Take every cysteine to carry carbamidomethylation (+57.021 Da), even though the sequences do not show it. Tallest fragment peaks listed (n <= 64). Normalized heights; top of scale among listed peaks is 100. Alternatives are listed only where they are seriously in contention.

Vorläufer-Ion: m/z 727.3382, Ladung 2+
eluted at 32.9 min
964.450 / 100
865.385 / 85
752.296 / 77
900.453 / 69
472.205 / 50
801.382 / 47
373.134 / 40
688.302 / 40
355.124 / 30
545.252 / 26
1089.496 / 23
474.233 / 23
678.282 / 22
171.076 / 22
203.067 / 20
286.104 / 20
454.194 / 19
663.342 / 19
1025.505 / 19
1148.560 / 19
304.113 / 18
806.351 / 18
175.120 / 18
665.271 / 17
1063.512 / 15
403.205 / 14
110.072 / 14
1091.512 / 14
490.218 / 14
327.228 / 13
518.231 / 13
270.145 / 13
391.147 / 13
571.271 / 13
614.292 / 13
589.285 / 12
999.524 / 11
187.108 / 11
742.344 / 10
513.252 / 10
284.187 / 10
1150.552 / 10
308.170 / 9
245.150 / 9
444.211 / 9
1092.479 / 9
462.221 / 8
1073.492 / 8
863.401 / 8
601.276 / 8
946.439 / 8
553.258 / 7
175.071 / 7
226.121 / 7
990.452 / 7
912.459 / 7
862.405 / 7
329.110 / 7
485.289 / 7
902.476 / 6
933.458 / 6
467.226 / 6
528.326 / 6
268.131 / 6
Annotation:
175.120  y1
403.205  y3
518.231  y4
665.271  y5
752.296  y6
865.385  y7
964.450  y8
1063.512  y9
1150.552  y10
203.067  b2
304.113  b3
391.147  b4
490.218  b5
589.285  b6
688.302  y6-CH4SO
801.382  y7-CH4SO
900.453  y8-CH4SO
946.439  y8-H2O
999.524  y9-CH4SO
286.104  b3-H2O
373.134  b4-H2O
472.205  b5-H2O
571.271  b6-H2O
175.071  a2
462.221  a5
187.108  SV internal
Possible peptides:
  SDTSVVLSM[+15.9949]DNNR (high, 90%)
Calculated monoisotopic mass: 1452.6515 Da; Mass error: +7.1 ppm; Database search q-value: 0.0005; Peptide ends: one end was not made by the enzyme; Residues the ladder does not order: S1-D2

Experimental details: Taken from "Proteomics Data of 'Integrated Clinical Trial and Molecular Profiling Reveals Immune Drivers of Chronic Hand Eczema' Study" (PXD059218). The sample analysed here came from Homo sapiens. Conditions of this sample: material: skin. Protease used: trypsin. Fragmentation was carried out by HCD, with Orbitrap Exploris 480 as the instrument.